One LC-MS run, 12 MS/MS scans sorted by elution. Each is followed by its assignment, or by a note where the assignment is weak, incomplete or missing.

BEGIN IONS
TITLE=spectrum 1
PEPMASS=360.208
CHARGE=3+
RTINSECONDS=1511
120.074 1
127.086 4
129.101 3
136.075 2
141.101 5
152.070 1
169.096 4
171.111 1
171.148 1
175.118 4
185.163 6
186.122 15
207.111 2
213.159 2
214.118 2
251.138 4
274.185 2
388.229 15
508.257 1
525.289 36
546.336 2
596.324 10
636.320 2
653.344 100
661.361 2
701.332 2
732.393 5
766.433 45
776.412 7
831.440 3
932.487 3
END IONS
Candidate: NVVLGAHNVR [99%]
Modified residues: none; Order not fixed by the main ion series: N1-V2
Assignments: 171.111 -> int. LG, 175.118 -> y_1, 185.163 -> int. VL-CO, 186.122 -> a_2, 213.159 -> int. VL, 214.118 -> b_2, 274.185 -> y_2, 388.229 -> y_3, 508.257 -> y_4-NH3, 525.289 -> y_4, 596.324 -> y_5, 636.320 -> y_6-NH3, 653.344 -> y_6, 766.433 -> y_7

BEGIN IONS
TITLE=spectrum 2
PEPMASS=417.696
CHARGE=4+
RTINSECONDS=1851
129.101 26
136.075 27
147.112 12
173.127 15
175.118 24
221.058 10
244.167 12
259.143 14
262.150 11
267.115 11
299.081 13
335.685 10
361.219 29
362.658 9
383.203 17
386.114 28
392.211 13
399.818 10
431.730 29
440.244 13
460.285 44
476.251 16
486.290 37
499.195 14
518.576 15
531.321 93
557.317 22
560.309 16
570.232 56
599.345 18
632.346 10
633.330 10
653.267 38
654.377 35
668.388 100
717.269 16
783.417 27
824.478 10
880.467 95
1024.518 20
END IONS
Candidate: SC[+58.0055]HLAM[+15.9949]APN[+0.9840]HAVVSR [90%]
Assignments: 175.118 -> y_1, 221.058 -> a_2, 262.150 -> y_2, 299.081 -> int. C[+58.0055]H, 361.219 -> y_3, 383.203 -> y_7-H2O 2+, 386.114 -> b_3, 392.211 -> y_7 2+, 431.730 -> y_8-H2O 2+, 460.285 -> y_4, 476.251 -> y_9 2+, 499.195 -> b_4, 531.321 -> y_5, 570.232 -> b_5, 633.330 -> y_12-NH3 2+, 653.267 -> b_6-CH4SO, 668.388 -> y_6, 717.269 -> b_6, 783.417 -> y_7, 880.467 -> y_8

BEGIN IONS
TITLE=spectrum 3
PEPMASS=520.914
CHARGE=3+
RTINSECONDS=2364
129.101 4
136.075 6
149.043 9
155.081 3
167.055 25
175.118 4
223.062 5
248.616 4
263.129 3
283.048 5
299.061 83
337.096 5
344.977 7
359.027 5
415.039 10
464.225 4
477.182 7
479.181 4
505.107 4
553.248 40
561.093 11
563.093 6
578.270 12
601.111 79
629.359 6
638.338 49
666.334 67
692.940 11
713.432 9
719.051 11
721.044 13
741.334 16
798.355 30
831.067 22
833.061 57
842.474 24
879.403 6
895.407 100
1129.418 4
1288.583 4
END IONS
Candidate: SRDHGLPGYNAW(+31.99)R [85%]; else another sequence or form [15%]
Modified residues: dioxidation on W12; Order not fixed by the main ion series: S1-H4, A11-W12
Assignments: 136.075 -> Y immonium, 175.118 -> y_1, 248.616 -> b_4 2+, 464.225 -> y_3, 553.248 -> b_5, 578.270 -> y_4, 638.338 -> a_6, 666.334 -> b_6, 741.334 -> y_5, 798.355 -> y_6, 895.407 -> y_7

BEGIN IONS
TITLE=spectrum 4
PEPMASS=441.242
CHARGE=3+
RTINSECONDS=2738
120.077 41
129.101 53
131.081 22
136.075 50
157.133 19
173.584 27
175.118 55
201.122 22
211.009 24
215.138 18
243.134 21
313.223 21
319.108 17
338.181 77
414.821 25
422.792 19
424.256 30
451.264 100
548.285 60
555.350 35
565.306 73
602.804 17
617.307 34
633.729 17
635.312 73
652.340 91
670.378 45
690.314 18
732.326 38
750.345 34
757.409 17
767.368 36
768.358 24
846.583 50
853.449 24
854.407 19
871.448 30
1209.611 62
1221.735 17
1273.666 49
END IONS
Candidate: KALELDSNLYR [99%]
Modified residues: none; Order not fixed by the main ion series: K1-L3, E4-L5
Assignments: 136.075 -> Y immonium, 175.118 -> y_1, 215.138 -> int. LE-CO, 243.134 -> int. LE, 313.223 -> b_3, 338.181 -> y_2, 424.256 -> b_4-H2O, 451.264 -> y_3, 548.285 -> y_4-NH3, 555.350 -> b_5, 565.306 -> y_4, 635.312 -> y_5-NH3, 652.340 -> y_5, 670.378 -> b_6, 750.345 -> y_6-NH3, 757.409 -> b_7, 767.368 -> y_6, 853.449 -> b_8-H2O, 871.448 -> b_8

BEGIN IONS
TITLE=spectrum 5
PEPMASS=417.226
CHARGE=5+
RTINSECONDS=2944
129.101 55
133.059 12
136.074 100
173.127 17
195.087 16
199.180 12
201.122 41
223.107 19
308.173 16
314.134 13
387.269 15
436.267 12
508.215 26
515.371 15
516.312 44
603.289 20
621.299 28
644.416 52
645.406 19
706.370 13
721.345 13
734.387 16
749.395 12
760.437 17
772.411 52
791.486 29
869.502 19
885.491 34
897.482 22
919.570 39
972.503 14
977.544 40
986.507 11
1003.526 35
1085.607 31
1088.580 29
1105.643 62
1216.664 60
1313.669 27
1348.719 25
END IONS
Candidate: LGHPDTLN(+0.98)QGEFKELVRK [55%]; else LGHPDTLNQ(+0.98)GEFKELVRK [30%]; else another sequence or form [15%]
Assignments for the first candidate: 129.101 -> y_1-H2O, 308.173 -> b_3, 314.134 -> int. PDT, 515.371 -> y_4, 603.289 -> b_6-H2O, 621.299 -> b_6, 644.416 -> y_5, 734.387 -> b_7, 919.570 -> y_7, 1105.643 -> y_9, 1216.664 -> y_10-NH3, 1348.719 -> y_11

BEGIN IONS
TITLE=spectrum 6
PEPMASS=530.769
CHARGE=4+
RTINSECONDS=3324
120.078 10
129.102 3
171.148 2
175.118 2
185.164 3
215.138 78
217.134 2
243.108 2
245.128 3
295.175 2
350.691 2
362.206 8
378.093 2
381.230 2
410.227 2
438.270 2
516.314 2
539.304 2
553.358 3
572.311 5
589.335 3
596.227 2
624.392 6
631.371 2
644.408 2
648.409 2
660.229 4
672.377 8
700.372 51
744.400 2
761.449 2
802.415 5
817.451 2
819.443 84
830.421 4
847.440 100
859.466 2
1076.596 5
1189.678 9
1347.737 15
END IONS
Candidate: DDM(+15.99)PNALSALSDLHAHKLR [90%]
Modified residues: oxidation on M3; Order not fixed by the main ion series: D1-M3, P4-A6, S8-A9, S11-L13, H16-L18
Assignments: 175.118 -> y_1, 378.093 -> b_3, 381.230 -> y_6 2+, 553.358 -> y_4, 596.227 -> b_6-CH4SO, 624.392 -> y_5, 660.229 -> b_6, 761.449 -> y_6, 1076.596 -> y_9, 1189.678 -> y_10, 1347.737 -> y_12

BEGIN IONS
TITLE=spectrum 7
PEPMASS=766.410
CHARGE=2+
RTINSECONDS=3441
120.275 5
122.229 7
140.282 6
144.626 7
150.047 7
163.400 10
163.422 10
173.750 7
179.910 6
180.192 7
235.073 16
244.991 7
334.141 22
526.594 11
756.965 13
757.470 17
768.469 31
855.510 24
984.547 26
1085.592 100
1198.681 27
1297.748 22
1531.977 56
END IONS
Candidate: SM(+15.99)VITESPAALQLR [90%]
Modified residues: oxidation on M2; Order not fixed by the main ion series: S1-M2, P8-R14
Assignments: 235.073 -> b_2, 334.141 -> b_3, 768.469 -> y_7, 855.510 -> y_8, 984.547 -> y_9, 1085.592 -> y_10, 1198.681 -> y_11, 1297.748 -> y_12

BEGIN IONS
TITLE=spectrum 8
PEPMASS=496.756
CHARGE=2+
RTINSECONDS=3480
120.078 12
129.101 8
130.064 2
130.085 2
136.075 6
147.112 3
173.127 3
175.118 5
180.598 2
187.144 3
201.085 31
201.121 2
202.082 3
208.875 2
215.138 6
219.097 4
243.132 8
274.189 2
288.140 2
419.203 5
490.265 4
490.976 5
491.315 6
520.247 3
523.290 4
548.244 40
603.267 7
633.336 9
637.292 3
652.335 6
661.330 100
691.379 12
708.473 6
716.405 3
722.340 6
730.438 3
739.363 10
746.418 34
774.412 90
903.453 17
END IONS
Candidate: RFDEILEA [98%]
Modified residues: none; Order not fixed by the main ion series: R1-D3
Assignments: 201.085 -> y_2-H2O, 215.138 -> int. EI-CO, 219.097 -> y_2, 243.132 -> int. EI, 419.203 -> b_3, 520.247 -> a_4, 548.244 -> b_4, 633.336 -> a_5, 661.330 -> b_5, 746.418 -> a_6, 774.412 -> b_6, 903.453 -> b_7

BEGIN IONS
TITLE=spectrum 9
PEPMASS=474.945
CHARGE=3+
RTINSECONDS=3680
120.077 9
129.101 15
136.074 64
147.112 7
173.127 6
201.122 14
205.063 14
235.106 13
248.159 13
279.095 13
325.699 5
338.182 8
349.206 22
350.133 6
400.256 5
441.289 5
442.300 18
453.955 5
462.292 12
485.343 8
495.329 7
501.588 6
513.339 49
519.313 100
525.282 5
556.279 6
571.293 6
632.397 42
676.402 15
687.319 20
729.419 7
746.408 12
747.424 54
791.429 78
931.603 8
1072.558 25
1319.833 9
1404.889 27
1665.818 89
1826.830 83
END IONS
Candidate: KSLLAYDLGLTTK [99%]
Modified residues: none; Order not fixed by the main ion series: K1-L4
Assignments: 129.101 -> y_1-H2O, 136.074 -> Y immonium, 147.112 -> y_1, 173.127 -> int. SL-CO, 201.122 -> int. SL, 235.106 -> int. AY, 248.159 -> y_2, 279.095 -> int. YD, 349.206 -> y_3, 350.133 -> int. AYD, 442.300 -> b_4, 462.292 -> y_4, 485.343 -> a_5, 495.329 -> b_5-H2O, 513.339 -> b_5, 519.313 -> y_5, 632.397 -> y_6, 676.402 -> b_6, 729.419 -> y_7-H2O, 747.424 -> y_7, 791.429 -> b_7

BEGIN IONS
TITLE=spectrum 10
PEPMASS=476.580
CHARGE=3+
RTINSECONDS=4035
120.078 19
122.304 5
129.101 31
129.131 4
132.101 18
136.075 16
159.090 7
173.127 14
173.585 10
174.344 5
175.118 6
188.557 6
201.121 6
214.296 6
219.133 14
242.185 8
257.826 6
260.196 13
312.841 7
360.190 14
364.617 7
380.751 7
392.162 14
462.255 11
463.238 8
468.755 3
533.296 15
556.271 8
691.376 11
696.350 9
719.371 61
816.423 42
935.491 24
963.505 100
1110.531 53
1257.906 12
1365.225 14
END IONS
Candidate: ARPHAWPFM(+15.99)VSL [98%]
Modified residues: oxidation on M9; Order not fixed by the main ion series: A1-H4
Assignments: 132.101 -> y_1, 159.090 -> W immonium, 201.121 -> y_2-H2O, 219.133 -> y_2, 360.190 -> b_6 2+, 392.162 -> int. PFM(+15.99), 462.255 -> b_4, 533.296 -> b_5, 691.376 -> a_6, 719.371 -> b_6, 816.423 -> b_7, 935.491 -> a_8, 963.505 -> b_8, 1110.531 -> b_9

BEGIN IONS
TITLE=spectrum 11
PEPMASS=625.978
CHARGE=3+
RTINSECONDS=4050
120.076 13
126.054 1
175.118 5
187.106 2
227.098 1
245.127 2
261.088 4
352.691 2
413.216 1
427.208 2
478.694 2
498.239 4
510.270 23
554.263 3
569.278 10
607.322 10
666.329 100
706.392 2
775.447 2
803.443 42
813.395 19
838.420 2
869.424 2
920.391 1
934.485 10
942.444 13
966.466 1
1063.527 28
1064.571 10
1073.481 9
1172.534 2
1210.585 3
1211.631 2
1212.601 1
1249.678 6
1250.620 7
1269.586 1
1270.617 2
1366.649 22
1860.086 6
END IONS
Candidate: PPPFAPPVMEFPAAHDR [99%]
Modified residues: none; Order not fixed by the main ion series: P1-A5, H15-D16
Assignments: 175.118 -> y_1, 245.127 -> int. PF, 261.088 -> int. ME, 413.216 -> int. PPFA, 427.208 -> y_3, 498.239 -> y_4, 510.270 -> b_5, 554.263 -> int. PPVME, 569.278 -> y_5, 607.322 -> b_6, 666.329 -> y_6, 775.447 -> a_8, 803.443 -> b_8, 813.395 -> y_7, 934.485 -> b_9, 942.444 -> y_8, 1063.527 -> b_10, 1073.481 -> y_9, 1172.534 -> y_10, 1210.585 -> b_11, 1269.586 -> y_11, 1366.649 -> y_12

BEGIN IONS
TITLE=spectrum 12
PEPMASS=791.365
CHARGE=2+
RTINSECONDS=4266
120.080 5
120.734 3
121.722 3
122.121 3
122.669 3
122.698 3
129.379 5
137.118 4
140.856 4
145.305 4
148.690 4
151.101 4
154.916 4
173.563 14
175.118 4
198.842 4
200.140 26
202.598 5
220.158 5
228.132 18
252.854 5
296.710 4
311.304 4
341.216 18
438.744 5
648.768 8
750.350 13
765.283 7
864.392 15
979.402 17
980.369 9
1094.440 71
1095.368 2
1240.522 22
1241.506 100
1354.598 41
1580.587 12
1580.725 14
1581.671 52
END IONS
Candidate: NLLFN[+0.9840]DNTEC[+58.0055]LAR [90%]
Assignments: 120.080 -> F immonium, 175.118 -> y_1, 200.140 -> a_2, 228.132 -> b_2, 341.216 -> b_3, 750.350 -> y_6, 864.392 -> y_7, 979.402 -> y_8, 1094.440 -> y_9, 1241.506 -> y_10, 1354.598 -> y_11

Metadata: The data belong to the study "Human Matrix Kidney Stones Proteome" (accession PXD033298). The material is from Homo sapiens. Sample conditions: material: kidney matrix stone; clinical group: nephrolithiasis; extract: guanidine HCl/EDTA protein extract, tryptic digest. The protease here was trypsin. Measurements were performed with Orbitrap Fusion as the instrument.